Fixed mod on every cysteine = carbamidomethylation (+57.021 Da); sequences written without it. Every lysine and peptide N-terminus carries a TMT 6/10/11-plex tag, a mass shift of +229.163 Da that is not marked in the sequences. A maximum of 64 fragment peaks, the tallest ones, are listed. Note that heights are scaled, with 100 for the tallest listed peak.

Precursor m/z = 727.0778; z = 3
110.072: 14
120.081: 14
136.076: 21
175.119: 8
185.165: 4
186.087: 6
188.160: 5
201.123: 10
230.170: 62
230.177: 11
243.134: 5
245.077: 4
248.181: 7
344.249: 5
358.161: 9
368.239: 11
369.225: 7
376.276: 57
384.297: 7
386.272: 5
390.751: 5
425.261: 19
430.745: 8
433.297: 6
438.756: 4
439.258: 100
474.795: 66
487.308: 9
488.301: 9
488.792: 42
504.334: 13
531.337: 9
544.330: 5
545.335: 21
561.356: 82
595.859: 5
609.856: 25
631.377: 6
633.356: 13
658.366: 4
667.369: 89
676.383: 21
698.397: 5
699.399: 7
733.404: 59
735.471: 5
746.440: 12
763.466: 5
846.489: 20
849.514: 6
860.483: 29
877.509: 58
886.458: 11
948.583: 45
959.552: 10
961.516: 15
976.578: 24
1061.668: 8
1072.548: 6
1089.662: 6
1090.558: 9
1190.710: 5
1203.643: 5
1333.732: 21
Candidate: RYTLNVLEDLGDGQK (confident)
PTMs: only the fixed ones; Formula: C90[13C]8H161N23[15N]2O30; Monoisotopic mass: 2178.2050 Da; Mass error: +3.0 ppm; Share of listed intensity explained: 78%; Backbone bonds with an ion: 12 of 14; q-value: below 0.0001; Species: Homo sapiens
What each peak is:
136.076	imm Y
186.087	internal GQ
230.170	whole tag
243.134	internal LE
245.077	internal ED
358.161	internal LED
376.276	y1
386.272	b1
430.745	b5-NH3^2
439.258	b5^2
487.308	y2-NH3
488.792	b6^2
504.334	y2
544.330	y3-NH3
545.335	b7^2
561.356	y3
609.856	b8^2
633.356	b3-NH3
658.366	y4-H2O
667.369	b9^2
676.383	y4
733.404	y5
735.471	a4
746.440	b4-NH3
763.466	b4
846.489	y6
849.514	a5
860.483	b5-NH3
877.509	b5
948.583	a6
959.552	b6-NH3
961.516	y7
976.578	b6
1061.668	a7
1072.548	y8-H2O
1089.662	b7
1090.558	y8
1203.643	y9
1333.732	b9

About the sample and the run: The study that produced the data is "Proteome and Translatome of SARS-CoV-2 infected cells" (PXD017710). Taxonomy: Homo sapiens. Conditions of this sample: run type: fraction series; material: cells; fraction: 4. Proteolysis was carried out with trypsin. Instrument: Q Exactive HF (fragmentation by HCD).